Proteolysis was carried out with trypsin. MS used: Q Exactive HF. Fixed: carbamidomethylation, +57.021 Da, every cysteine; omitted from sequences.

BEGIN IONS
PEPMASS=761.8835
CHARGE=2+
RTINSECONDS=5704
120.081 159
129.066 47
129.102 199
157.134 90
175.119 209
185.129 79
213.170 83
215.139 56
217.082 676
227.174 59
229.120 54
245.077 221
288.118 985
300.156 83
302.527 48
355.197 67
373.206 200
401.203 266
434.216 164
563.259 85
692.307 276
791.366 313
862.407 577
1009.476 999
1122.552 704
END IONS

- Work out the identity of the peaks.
  175.119 -> y1, 434.216 -> y4, 563.259 -> y5, 692.307 -> y6, 791.366 -> y7, 862.407 -> y8, 1009.476 -> y9, 1122.552 -> y10, 217.082 -> b2, 288.118 -> b3, 401.203 -> b4, 373.206 -> a4, 157.134 -> int(AI-CO), 185.129 -> int(AI), 227.174 -> int(IL), 300.156 -> int(DAI), 120.081 -> imm. F

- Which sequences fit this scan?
  TDAILFAVEEGMAR
How sure: secure
Next best: none in contention